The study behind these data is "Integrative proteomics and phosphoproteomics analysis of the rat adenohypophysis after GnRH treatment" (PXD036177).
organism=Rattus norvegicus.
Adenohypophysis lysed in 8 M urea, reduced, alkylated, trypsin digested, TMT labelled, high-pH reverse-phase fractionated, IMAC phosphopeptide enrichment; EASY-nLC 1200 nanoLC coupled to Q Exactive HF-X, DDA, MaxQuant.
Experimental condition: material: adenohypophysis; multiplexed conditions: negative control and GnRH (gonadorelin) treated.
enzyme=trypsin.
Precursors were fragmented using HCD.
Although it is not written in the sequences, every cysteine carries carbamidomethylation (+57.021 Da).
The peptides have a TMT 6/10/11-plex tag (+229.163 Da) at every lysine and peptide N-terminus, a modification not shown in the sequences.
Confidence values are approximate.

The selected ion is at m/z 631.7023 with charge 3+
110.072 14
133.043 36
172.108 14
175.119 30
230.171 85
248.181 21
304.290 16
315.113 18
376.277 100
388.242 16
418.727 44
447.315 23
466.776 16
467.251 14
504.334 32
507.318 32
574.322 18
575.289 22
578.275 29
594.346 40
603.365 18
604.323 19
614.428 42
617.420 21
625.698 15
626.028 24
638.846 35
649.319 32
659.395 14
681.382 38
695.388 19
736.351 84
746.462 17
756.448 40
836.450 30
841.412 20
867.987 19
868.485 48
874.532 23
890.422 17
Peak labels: {"y1": 376.277, "intact tag": 230.171, "b7++": 638.846, "y2": 504.334, "p-NH3+++": 626.028, "y5": 874.532, "y3": 617.420, "b8++": 695.388, "b6++": 574.322, "y4": 746.462, "b4++": 466.776, "p-H2O+++": 625.698}
First choice: KSEESQEIQK [0.99]
Molecular formula: C73[13C]12H144N17[15N]3O27
Precursor error: +1.4 ppm
Intensity explained: 34%
Backbone bonds with an ion: 6 of 9
From protein: Rho-associated protein kinase 2 (Rock2, Q62868)
Protein positions: 438-447
Residues the ladder does not order: K1-E4